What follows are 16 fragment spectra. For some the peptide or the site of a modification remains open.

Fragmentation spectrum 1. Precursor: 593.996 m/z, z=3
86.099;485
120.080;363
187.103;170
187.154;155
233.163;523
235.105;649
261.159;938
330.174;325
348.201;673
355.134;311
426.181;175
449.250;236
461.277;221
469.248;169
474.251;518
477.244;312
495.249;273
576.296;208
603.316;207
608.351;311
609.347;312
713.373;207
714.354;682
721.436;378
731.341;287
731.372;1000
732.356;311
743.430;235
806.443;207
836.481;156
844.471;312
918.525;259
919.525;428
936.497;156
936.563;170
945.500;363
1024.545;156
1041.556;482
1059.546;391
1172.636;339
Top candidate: IFSFLLNTLQENVNK (probable)
Assigned peaks:
mz,ion
603.316,y5
731.372,y6
844.471,y7
945.500,y8
1059.546,y9
1172.636,y10
261.159,b2
348.201,b3
608.351,b5
721.436,b6
713.373,y6-H2O
714.354,y6-NH3
1041.556,y9-H2O
477.244,b4-H2O
918.525,b8-H2O
233.163,a2
461.277,int. SFLL
86.099,immonium L/I
120.080,immonium F

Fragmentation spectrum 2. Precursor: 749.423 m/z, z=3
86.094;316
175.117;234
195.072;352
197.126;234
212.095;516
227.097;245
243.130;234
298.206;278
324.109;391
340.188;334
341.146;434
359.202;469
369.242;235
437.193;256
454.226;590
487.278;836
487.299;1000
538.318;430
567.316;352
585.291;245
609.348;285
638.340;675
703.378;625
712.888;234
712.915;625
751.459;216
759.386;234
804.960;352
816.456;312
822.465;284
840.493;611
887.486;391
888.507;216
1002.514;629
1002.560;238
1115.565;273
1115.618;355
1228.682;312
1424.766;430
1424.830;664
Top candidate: NPEILAIAPVLLDALTDPSRK (confident)
Assigned peaks:
mz,ion
487.299,y4
703.378,y6
816.456,y7
887.486,y8
1002.514,y9
1115.618,y10
1228.682,y11
1424.830,y13
712.915,y13++
804.960,y15++
840.493,y16++
341.146,b3
454.226,b4
567.316,b5
638.340,b6
822.465,b8
585.291,y5-NH3
888.507,y17-NH3++
340.188,int. PEI
86.094,immonium L/I

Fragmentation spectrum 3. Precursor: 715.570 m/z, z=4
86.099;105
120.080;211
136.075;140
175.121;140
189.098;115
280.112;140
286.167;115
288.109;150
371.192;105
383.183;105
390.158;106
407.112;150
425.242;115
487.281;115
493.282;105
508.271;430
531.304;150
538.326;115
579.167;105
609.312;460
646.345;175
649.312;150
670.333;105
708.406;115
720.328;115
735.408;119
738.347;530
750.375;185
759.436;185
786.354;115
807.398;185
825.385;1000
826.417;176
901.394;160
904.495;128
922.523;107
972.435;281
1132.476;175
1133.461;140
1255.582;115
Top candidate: MC(cam)DGDVGASLEHLLTQC(cam)FSETFGER (probable)
Assigned peaks:
mz,ion
175.121,y1
609.312,y5
738.347,y6
825.385,y7
972.435,y8
1132.476,y9
407.112,b3
579.167,b5
720.328,y6-H2O
493.282,int. LEHL
86.099,immonium L/I
120.080,immonium F

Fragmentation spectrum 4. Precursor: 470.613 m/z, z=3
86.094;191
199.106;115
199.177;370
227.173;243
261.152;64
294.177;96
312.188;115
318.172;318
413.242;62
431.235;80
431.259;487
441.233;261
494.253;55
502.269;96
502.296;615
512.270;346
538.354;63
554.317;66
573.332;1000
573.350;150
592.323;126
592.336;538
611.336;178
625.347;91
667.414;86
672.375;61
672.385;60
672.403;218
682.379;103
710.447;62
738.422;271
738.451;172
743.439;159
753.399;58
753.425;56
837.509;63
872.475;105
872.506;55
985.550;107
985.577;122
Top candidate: ILPTLEAVAALGNK (confident)
Assigned peaks:
mz,ion
261.152,y2
318.172,y3
431.259,y4
502.296,y5
573.332,y6
672.403,y7
743.439,y8
872.475,y9
985.577,y10
592.336,y12++
227.173,b2
538.354,b5
667.414,b6
738.451,b7
837.509,b8
199.177,a2
199.106,int. PT
294.177,int. LPT-H2O
312.188,int. LPT
441.233,int. PTLE
512.270,int. PTLEA
611.336,int. PTLEAV
86.094,immonium L/I

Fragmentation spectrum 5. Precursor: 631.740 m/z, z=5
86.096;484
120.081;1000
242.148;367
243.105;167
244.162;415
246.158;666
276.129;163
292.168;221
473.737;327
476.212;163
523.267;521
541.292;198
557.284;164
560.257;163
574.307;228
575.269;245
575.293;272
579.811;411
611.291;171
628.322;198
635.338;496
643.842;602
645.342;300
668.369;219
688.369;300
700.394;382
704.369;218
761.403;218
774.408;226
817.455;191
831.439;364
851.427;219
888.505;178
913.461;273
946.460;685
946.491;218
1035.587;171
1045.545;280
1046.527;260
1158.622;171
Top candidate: LANQFAIYKPVTDFFLQLVDAGKVDDAR (probable)
Assigned peaks:
mz,ion
246.158,y2
476.212,y4
575.269,y5
831.439,y8
946.460,y9
473.737,y9++
1045.545,y10
523.267,y10++
1158.622,y11
579.811,y11++
643.842,y12++
700.394,y13++
574.307,b5
645.342,b6
635.338,y12-NH3++
946.491,y17-H2O++
557.284,b5-NH3
628.322,parent-NH3^5
292.168,int. YK
86.096,immonium L/I
120.081,immonium F

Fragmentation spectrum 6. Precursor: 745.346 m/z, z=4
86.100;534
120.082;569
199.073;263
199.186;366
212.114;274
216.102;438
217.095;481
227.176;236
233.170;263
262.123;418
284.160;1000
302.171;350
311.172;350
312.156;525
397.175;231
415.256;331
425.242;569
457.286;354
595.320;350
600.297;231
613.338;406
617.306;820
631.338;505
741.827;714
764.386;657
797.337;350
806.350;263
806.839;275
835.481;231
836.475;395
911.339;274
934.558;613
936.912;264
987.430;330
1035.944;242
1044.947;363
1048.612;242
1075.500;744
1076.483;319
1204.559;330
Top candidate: STLIDTLFNTNFEDYESSHFC(cam)PNVK (confident)
Assigned peaks:
mz,ion
457.286,y4
617.306,y5
764.386,y6
1075.500,y9
1204.559,y10
741.827,y12++
806.350,y13++
936.912,y15++
987.430,y16++
302.171,b3
415.256,b4
631.338,b6
600.297,y5-NH3
797.337,y13-H2O++
1035.944,y17-NH3++
284.160,b3-H2O
227.176,int. LI
262.123,int. FN
86.100,immonium L/I
120.082,immonium F

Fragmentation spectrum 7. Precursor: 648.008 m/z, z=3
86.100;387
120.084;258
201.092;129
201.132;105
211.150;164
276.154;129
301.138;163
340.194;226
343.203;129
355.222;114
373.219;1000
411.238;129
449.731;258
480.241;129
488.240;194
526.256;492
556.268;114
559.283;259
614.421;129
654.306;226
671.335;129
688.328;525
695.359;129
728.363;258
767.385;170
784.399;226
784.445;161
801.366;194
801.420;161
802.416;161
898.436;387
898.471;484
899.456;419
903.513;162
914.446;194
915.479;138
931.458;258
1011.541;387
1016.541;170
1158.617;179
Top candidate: AEGLWNLFLPLEADPEK (probable)
Assigned peaks:
mz,ion
276.154,y2
488.240,y4
559.283,y5
688.328,y6
898.436,y8
449.731,y8++
1011.541,y9
1158.617,y10
784.399,b7
931.458,b8
767.385,b7-NH3
914.446,b8-NH3
526.256,int. PLEAD

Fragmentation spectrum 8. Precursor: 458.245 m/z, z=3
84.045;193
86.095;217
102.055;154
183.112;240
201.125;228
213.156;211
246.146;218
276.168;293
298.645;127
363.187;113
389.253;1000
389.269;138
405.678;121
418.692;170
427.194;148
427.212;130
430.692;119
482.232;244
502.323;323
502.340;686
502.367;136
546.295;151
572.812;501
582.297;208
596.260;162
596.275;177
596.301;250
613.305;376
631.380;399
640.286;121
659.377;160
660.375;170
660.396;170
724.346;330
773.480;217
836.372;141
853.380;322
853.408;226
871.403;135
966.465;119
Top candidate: EVDRNQELLTR (confident)
Assigned peaks:
mz,ion
276.168,y2
389.253,y3
502.340,y4
631.380,y5
572.812,y9++
871.403,b7
596.275,b5-H2O
298.645,b5-H2O++
724.346,b6-H2O
853.380,b7-H2O
427.194,b7-H2O++
966.465,b8-H2O
102.055,a1
201.125,a2
84.045,immonium E-H2O
86.095,immonium L/I

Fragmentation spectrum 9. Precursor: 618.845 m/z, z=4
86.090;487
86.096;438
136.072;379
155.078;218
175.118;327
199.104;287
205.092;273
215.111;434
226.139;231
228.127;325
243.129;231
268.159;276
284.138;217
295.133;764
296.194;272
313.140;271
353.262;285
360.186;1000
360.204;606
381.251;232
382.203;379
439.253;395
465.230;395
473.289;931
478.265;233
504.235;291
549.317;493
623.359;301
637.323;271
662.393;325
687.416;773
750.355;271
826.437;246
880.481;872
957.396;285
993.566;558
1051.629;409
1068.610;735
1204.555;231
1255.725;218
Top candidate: LGPLLEQEIPQSVPGVQTLLGAGR (probable)
Assigned peaks:
mz,ion
175.118,y1
360.204,y4
473.289,y5
687.416,y7
1068.610,y11
381.251,b4
880.481,b8
993.566,b9
215.111,y2-NH3
86.096,immonium L/I

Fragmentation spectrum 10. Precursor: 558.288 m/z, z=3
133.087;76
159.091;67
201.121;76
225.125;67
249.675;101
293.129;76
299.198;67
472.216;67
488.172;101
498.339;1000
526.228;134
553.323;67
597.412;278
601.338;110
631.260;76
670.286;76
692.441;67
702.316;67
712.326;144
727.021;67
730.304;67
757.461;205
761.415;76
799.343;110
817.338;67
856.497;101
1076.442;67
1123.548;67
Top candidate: ELWDWSVC(cam)VPLLR (probable)
Assigned peaks:
mz,ion
498.339,y4
249.675,y4++
597.412,y5
856.497,y7
817.338,b6
1076.442,b8
225.125,b2-H2O
526.228,b4-H2O
799.343,b6-H2O
159.091,immonium W

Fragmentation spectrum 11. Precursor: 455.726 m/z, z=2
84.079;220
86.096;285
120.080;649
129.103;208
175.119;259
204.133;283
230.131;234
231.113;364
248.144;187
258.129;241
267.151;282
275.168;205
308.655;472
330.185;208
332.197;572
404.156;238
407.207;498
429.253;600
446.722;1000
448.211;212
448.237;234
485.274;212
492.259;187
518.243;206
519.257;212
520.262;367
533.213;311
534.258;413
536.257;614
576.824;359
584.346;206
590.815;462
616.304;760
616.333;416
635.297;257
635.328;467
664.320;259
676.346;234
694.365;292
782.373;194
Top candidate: QFVEMTR (confident)
Assigned peaks:
mz,ion
175.119,y1
407.207,y3
536.257,y4
635.328,y5
782.373,y6
635.297,b5
518.243,y4-H2O
258.129,b2-H2O
248.144,a2
446.722,parent-H2O++
120.080,immonium F

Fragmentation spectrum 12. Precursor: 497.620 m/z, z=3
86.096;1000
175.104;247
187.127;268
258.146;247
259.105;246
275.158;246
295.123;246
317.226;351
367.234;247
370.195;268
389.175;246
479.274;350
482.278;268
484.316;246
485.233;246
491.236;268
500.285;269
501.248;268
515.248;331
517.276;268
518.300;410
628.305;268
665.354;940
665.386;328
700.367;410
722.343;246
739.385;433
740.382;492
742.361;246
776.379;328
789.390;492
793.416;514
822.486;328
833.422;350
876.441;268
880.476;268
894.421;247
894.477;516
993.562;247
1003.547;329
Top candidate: ILASLVTQFNSGLK (probable)
Assigned peaks:
mz,ion
518.300,y5
665.354,y6
793.416,y7
894.477,y8
500.285,y5-H2O
776.379,y7-NH3
876.441,y8-H2O
367.234,b4-H2O
258.146,int. SGL
259.105,int. NSG
86.096,immonium L/I

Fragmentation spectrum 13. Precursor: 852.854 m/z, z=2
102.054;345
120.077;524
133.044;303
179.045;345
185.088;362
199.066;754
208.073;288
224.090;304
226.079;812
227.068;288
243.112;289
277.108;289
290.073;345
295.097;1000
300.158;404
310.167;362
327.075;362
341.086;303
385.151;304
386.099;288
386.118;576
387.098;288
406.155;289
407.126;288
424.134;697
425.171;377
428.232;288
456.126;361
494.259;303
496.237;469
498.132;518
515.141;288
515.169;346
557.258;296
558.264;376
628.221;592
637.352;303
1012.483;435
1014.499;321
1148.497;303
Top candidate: TYSM(ox)EEGTGDSENLR (possible)
Assigned peaks:
mz,ion
628.221,b5
102.054,immonium E

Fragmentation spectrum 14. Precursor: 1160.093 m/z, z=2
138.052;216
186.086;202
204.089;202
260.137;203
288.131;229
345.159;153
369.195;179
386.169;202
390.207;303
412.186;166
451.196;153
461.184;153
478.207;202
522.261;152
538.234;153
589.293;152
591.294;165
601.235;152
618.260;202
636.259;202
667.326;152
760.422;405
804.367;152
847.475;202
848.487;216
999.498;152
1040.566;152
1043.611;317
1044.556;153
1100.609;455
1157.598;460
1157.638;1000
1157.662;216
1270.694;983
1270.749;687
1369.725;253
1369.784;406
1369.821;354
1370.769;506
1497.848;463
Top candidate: TWGQYWQVLGGPVSGLSIGTGR (probable)
Assigned peaks:
mz,ion
390.207,y4
760.422,y8
847.475,y9
1100.609,y12
1157.638,y13
1270.694,y14
1369.784,y15
1497.848,y16
288.131,b2
345.159,b3
618.260,b5-H2O
260.137,a2
478.207,int. QYW

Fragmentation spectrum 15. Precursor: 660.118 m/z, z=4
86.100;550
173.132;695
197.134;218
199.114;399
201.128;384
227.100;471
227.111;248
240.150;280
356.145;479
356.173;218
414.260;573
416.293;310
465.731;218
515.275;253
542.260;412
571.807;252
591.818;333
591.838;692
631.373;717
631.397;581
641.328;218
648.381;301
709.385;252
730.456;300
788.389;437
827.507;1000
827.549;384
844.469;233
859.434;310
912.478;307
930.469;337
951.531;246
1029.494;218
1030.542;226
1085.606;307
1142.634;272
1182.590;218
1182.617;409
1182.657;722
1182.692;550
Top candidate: TVPVFESVEAAVLLPEEPVSQLGVK (possible)
Assigned peaks:
mz,ion
416.293,y4
631.373,y6
730.456,y7
827.507,y8
414.260,y8++
1085.606,y10
1182.617,y11
591.818,y11++
648.381,y12++
201.128,b2
173.132,a2
86.100,immonium L/I

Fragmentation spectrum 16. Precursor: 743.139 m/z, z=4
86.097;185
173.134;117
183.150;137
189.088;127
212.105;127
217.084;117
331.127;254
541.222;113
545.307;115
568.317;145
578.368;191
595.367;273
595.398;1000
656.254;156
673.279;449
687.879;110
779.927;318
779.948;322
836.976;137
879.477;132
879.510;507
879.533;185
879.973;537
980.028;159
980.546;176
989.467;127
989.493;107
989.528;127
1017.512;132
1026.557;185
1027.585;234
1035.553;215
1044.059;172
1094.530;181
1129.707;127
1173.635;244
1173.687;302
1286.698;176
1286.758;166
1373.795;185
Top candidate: SENLDNPIQTVSLGQSLFFHFPPLLR (probable)
Assigned peaks:
mz,ion
595.398,y5
879.510,y7
1173.635,y9
1286.758,y10
1373.795,y11
779.927,y13++
879.973,y15++
980.028,y17++
1044.059,y18++
217.084,b2
331.127,b3
673.279,b6
578.368,y5-NH3
1035.553,y18-NH3++
541.222,b5-H2O
656.254,b6-NH3
1094.530,b10-H2O
189.088,a2
212.105,int. NP
86.097,immonium L/I

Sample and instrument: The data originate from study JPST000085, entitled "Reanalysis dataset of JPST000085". The origin of the sample is Homo sapiens. Deep single-shot proteome profiling of a human induced pluripotent stem cell line using a two-meter monolithic silica C18 capillary column without prefractionation. There are no experimental groups; runs appear to be repeated analyses of three samples. Protease used: trypsin. The peptides were measured on TripleTOF 5600.